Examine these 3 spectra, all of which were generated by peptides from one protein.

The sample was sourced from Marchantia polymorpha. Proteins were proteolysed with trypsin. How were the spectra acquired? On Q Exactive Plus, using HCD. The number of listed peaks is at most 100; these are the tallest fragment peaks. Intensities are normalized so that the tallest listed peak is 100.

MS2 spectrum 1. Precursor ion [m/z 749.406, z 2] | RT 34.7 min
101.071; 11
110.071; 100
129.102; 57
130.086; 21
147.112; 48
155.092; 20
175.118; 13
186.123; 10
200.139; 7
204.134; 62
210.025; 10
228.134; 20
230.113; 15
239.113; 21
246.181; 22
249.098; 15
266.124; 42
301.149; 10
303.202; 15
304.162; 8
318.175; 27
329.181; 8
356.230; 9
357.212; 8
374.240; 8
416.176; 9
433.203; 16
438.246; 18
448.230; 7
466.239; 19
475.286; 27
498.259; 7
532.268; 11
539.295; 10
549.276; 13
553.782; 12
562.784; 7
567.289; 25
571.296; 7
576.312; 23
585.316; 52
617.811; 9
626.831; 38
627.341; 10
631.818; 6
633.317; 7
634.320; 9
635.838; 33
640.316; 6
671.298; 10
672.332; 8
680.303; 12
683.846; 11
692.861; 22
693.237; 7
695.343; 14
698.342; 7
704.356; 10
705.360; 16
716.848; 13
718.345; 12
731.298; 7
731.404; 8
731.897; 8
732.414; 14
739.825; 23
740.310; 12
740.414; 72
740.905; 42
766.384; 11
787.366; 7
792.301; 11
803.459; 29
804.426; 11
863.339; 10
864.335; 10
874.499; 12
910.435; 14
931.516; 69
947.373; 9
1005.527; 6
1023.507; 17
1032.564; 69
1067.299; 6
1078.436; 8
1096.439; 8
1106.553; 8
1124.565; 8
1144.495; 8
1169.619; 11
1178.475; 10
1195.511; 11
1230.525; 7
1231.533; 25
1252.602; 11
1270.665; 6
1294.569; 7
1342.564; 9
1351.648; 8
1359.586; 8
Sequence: LNTHTGAASGITQVK (high, 99%)
Fragment ions: {"y1": 147.112, "y2": 246.181, "y3": 374.240, "y4": 475.286, "y7": 732.414, "y8": 803.459, "y9": 874.499, "y10": 931.516, "y11": 1032.564, "y12": 1169.619, "y12^2": 585.316, "y13": 1270.665, "y13^2": 635.838, "y14^2": 692.861, "b2": 228.134, "b3": 329.181, "b4": 466.239, "b5": 567.289, "b7": 695.343, "b8": 766.384, "b10": 910.435, "b11": 1023.507, "b12": 1124.565, "b12^2": 562.784, "y1-H2O": 129.102, "y1-NH3": 130.086, "y3-H2O": 356.230, "y3-NH3": 357.212, "y12-H2O^2": 576.312, "y13-H2O^2": 626.831, "y14-H2O^2": 683.846, "b4-H2O": 448.230, "b5-H2O": 549.276, "b12-H2O": 1106.553, "b12-H2O^2": 553.782, "b13-H2O^2": 617.811, "a2": 200.139, "a4": 438.246, "a5": 539.295, "int TQ": 230.113, "int TH": 239.113, "int TGAA": 301.149, "Imm-Q": 101.071, "Imm-H": 110.071}

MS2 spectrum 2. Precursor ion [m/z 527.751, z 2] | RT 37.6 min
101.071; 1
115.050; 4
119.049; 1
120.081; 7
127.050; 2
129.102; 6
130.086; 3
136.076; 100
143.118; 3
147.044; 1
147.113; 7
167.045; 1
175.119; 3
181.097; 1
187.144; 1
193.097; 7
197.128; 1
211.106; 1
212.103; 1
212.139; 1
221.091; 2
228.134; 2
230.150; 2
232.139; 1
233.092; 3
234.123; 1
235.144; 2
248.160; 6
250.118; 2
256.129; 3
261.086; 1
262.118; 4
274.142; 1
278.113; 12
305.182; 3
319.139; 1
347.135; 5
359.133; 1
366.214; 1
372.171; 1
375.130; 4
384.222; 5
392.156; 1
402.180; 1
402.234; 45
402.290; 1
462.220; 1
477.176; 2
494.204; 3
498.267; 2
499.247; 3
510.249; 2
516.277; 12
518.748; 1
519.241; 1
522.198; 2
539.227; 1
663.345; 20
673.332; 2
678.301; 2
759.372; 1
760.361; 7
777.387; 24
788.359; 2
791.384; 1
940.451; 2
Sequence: GGYNFNPGTK (high, 99%)
Fragment ions: {"y1": 147.113, "y2": 248.160, "y3": 305.182, "y4": 402.234, "y5": 516.277, "y6": 663.345, "y7": 777.387, "y8": 940.451, "b2": 115.050, "b3": 278.113, "b4": 392.156, "b5": 539.227, "y1-H2O": 129.102, "y1-NH3": 130.086, "y2-H2O": 230.150, "y4-H2O": 384.222, "y5-H2O": 498.267, "y7-H2O": 759.372, "y7-NH3": 760.361, "y8-NH3^2": 462.220, "b4-NH3": 375.130, "b5-NH3": 522.198, "a3": 250.118, "prec-H2O^2": 518.748, "prec-NH3^2": 519.241, "int GY-CO": 193.097, "int NP": 212.103, "int GY": 221.091, "int NF-CO": 234.123, "int PGT": 256.129, "int NF": 262.118, "Imm-F": 120.081, "Imm-Y": 136.076}

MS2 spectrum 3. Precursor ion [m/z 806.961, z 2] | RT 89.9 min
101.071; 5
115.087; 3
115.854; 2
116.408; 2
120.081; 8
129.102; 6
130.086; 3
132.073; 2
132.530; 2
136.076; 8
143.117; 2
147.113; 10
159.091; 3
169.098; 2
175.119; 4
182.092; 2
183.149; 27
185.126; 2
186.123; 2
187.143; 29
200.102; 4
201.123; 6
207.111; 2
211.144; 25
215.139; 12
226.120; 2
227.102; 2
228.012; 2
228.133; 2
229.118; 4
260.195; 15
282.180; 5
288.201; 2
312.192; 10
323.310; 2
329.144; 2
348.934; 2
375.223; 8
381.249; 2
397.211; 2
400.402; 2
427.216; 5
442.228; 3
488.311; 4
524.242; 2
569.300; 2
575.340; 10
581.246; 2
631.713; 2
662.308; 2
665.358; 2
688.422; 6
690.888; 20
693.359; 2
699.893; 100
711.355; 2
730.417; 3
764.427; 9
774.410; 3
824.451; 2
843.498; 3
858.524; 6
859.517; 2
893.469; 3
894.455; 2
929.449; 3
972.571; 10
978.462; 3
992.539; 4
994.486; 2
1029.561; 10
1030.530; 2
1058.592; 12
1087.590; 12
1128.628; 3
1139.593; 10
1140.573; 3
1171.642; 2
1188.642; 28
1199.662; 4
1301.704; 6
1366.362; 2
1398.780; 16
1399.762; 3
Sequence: TLPLTDNGLLSIDLK (high, 99%)
Fragment ions: {"y1": 147.113, "y2": 260.195, "y3": 375.223, "y4": 488.311, "y5": 575.340, "y6": 688.422, "y8": 858.524, "y9": 972.571, "y10": 1087.590, "y11": 1188.642, "y13": 1398.780, "y13^2": 699.893, "b2": 215.139, "b3": 312.192, "y1-H2O": 129.102, "y1-NH3": 130.086, "y13-H2O^2": 690.888, "a2": 187.143, "int LP-CO": 183.149, "int LS": 201.123, "int LP": 211.144, "int ID": 229.118, "int PLTD": 427.216}

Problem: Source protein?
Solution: Uncharacterized protein (AXG93_2727s1350, A0A176VBT1).

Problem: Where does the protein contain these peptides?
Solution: LNTHTGAASGITQVK (36-50), TLPLTDNGLLSIDLK (83-97), GGYNFNPGTK (98-107).

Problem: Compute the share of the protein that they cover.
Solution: Out of 168 residues, 40; that is 24%.